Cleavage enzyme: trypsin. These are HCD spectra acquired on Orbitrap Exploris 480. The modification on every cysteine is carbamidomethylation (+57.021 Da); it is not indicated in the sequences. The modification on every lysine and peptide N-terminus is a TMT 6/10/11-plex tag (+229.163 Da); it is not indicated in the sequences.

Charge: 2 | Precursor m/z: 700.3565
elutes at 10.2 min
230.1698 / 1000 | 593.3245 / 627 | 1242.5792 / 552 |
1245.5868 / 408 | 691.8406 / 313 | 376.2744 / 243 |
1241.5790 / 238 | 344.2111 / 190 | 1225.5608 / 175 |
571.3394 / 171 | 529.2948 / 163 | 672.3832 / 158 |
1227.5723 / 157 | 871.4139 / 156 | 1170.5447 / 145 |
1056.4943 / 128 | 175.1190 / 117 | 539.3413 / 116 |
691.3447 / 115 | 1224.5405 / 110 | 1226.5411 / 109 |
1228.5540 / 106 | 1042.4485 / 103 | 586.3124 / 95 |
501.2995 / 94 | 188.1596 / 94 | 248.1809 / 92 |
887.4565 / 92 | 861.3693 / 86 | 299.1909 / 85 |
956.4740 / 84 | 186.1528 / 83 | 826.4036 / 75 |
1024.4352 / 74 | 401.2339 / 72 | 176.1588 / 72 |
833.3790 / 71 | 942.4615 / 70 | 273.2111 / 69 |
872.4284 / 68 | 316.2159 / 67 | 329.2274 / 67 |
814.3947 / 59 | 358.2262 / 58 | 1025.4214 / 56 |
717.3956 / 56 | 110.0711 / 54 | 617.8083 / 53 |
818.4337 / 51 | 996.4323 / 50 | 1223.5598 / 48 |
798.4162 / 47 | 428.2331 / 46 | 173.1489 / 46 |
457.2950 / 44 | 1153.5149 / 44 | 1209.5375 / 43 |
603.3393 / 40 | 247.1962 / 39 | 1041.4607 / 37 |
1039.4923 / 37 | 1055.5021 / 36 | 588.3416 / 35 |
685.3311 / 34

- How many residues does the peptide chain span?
  Length: 8 residues.

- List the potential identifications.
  {"NGQGN(deam)CYK": 0.99}

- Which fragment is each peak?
  cleaved tag 230.1698
p-17^2 691.8406
y(1) 376.2744
b(1) 344.2111
b(3) 529.2948
y(5) 871.4139
y(7) 1056.4943
y(2) 539.3413
p-18^2 691.3447
b(4) 586.3124
a(3) 501.2995
b(6) 861.3693
b(7) 1024.4352
b(2) 401.2339
a(6) 833.3790
a(1) 316.2159
y(4) 814.3947
a(7) 996.4323

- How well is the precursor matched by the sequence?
  +1.2 ppm, based on a calculated m/z of 700.3556.

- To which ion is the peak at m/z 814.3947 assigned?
  m/z 814.3947 is due to y(4), that is, the last 4 residues (NCYK), charge 1+.

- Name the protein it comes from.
  Ribonuclease pancreatic (RNASE1, P07998), residues 95 to 102.

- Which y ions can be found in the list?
  y1, y2, y4, y5 and y7.